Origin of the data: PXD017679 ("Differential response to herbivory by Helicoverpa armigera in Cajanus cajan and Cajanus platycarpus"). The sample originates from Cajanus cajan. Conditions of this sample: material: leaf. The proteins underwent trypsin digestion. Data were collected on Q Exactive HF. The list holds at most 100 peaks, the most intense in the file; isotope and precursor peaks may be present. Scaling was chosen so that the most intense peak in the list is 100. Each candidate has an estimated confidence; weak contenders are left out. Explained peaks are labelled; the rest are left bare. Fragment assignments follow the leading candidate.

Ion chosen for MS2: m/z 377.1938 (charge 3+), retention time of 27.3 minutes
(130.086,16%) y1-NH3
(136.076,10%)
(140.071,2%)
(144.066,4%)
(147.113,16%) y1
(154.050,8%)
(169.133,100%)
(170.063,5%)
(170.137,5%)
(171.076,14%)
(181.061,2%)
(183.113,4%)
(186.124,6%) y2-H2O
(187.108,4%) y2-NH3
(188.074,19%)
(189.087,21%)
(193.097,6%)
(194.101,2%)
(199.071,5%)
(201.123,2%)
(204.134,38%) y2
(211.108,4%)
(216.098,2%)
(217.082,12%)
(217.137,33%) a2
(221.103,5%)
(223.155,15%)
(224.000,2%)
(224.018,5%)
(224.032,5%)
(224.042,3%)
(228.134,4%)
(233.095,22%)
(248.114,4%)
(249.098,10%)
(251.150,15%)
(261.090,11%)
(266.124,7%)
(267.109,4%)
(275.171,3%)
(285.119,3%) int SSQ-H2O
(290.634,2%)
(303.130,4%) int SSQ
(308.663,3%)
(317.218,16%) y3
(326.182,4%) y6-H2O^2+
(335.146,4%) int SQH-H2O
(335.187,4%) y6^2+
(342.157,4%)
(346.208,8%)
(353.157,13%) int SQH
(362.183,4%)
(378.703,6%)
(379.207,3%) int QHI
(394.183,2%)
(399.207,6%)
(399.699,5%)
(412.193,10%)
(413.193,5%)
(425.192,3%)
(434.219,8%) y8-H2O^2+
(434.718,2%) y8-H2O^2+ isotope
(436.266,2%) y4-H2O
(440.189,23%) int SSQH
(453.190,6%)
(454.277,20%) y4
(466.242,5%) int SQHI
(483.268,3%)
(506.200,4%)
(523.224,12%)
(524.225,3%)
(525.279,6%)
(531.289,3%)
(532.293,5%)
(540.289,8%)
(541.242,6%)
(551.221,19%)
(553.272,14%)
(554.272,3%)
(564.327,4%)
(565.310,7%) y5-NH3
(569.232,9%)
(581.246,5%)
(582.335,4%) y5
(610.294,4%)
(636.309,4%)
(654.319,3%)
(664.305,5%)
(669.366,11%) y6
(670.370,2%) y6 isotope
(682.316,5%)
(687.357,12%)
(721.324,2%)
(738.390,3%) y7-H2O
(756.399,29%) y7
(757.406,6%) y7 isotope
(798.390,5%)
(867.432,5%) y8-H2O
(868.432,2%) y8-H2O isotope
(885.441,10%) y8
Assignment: LMESSQHIGK (0.99)
Chemical formula: C47H80N14O16S
Precursor error: -0.2 ppm
Share of listed intensity explained: 35%
Cleavages seen: 8 of 9
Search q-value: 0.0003
Source protein: Quinone oxidoreductase PIG3 (KK1_017572, A0A151T7K9)
Order not fixed by the main ion series: L1-M2
Probable co-eluting peptide: SEVQFGHAGAK (3+), giving 217.08 b2, 275.17 y3, 346.21 y4, 483.27 y5, 540.29 y6, 687.36 y7